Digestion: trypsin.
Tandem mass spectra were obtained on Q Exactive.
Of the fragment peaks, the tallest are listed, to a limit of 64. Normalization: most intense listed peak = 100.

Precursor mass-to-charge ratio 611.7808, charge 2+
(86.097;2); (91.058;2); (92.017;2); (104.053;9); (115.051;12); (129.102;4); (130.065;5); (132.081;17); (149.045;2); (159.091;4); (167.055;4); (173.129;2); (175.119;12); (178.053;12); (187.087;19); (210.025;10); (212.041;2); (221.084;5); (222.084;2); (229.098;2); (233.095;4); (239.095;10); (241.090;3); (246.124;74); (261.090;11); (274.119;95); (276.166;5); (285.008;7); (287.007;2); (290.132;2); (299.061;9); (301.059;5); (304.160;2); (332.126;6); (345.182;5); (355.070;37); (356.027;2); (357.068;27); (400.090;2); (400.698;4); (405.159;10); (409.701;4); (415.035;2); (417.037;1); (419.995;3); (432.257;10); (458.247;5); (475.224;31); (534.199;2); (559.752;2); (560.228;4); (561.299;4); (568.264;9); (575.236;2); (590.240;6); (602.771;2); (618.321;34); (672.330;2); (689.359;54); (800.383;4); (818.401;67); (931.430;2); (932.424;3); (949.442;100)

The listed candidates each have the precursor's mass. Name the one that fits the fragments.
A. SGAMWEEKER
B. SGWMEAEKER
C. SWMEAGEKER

Option C. Totals of matched b and y ions: 5 for A, 5 for B and 15 for C.

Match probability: 99%
Fragment annotation:
175.119  y1
304.160  y2
432.257  y3
561.299  y4
618.321  y5
689.359  y6
345.182  y6(2+)
818.401  y7
409.701  y7(2+)
949.442  y8
475.224  y8(2+)
568.264  y9(2+)
274.119  b2
405.159  b3
534.199  b4
672.330  y6-NH3
800.383  y7-H2O
400.698  y7-H2O(2+)
931.430  y8-H2O
559.752  y9-NH3(2+)
246.124  a2
602.771  parent-H2O(2+)
233.095  int. ME-CO
261.090  int. ME
332.126  int. MEA
104.053  immonium M
159.091  immonium W